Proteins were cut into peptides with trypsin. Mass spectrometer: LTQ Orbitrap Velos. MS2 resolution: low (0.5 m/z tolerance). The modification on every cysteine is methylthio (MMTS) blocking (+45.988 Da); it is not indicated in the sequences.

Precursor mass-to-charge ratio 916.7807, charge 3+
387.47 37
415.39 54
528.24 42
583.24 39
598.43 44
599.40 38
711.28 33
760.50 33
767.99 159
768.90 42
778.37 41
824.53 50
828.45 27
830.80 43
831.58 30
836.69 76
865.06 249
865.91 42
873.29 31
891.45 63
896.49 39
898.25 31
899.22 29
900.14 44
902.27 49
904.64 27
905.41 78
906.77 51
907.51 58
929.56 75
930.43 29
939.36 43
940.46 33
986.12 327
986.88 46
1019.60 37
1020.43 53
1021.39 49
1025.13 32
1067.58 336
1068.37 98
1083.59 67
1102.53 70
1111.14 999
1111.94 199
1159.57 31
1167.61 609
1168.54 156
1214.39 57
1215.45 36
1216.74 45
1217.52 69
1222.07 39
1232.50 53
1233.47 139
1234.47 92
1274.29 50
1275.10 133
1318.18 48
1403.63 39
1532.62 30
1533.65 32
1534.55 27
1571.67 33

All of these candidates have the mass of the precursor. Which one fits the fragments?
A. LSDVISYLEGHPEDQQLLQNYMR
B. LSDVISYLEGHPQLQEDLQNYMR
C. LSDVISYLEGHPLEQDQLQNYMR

B

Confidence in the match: 99%
Ions assigned: b(5) (528.24) | y(4) (583.24) | y(5) (711.28) | y(12)^2+ or b(14)-H2O^2+ (767.99) | b(7) (778.37) | y(14)^2+ (865.06) | b(8) (891.45) | b(16)^2+ (905.41) | y(15)^2+ (929.56) | y(7) (939.36) | y(7) isotope (940.46) | y(16)^2+ (986.12) | b(18)^2+ (1019.60) | b(9) (1020.43) | y(17)^2+ (1067.58) | y(8) (1068.37) | b(19)^2+ (1083.59) | y(18)^2+ (1111.14) | y(19)^2+ (1167.61) | b(21)^2+ (1222.07) | y(21)^2+ (1275.10) | y(22)^2+ (1318.18)